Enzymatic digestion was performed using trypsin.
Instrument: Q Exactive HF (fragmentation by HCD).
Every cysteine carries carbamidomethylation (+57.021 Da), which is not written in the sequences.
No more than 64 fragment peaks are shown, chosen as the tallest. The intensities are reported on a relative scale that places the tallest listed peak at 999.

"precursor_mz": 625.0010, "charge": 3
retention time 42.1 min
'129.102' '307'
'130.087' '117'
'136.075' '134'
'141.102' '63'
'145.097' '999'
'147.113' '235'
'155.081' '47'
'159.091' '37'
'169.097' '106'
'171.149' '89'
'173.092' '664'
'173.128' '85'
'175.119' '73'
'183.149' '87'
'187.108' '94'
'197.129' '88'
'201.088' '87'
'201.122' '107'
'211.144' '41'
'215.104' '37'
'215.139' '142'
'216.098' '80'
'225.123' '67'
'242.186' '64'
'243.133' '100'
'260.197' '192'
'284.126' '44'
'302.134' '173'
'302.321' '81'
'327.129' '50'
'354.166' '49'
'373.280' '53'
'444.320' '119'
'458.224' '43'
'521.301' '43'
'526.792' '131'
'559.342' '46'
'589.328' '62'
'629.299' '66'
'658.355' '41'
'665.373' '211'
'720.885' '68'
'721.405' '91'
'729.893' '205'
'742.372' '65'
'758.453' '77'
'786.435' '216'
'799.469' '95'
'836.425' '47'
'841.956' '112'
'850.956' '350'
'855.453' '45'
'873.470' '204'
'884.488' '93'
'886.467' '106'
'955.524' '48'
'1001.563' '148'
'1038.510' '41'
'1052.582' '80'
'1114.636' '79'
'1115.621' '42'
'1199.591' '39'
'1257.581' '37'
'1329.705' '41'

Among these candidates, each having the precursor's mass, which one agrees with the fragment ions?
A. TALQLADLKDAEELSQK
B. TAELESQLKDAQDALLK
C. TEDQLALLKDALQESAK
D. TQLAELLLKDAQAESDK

TAELESQLKDAQDALLK, listed as B. A count of matched b and y ions gives 4 for A, 15 for B, 3 for C and 2 for D.

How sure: secure, 99%
Fragment assignments: 129.102 y1-H2O | 130.087 y1-NH3 | 145.097 a2 | 147.113 y1 | 155.081 b2-H2O | 173.092 b2 | 201.088 int. AE | 215.139 int. EL-CO | 216.098 int. SQ | 225.123 int. EL-H2O | 242.186 y2-H2O | 243.133 int. EL | 260.197 y2 | 284.126 b3-H2O | 302.134 b3 | 373.280 y3 | 444.320 y4 | 458.224 int. LESQ | 559.342 y5 | 665.373 y12 2+ | 720.885 y13-H2O 2+ | 729.893 y13 2+ | 786.435 y14 2+ | 841.956 y15-H2O 2+ | 850.956 y15 2+ | 855.453 y8-H2O | 873.470 y8 | 886.467 y16 2+ | 1001.563 y9 | 1114.636 y10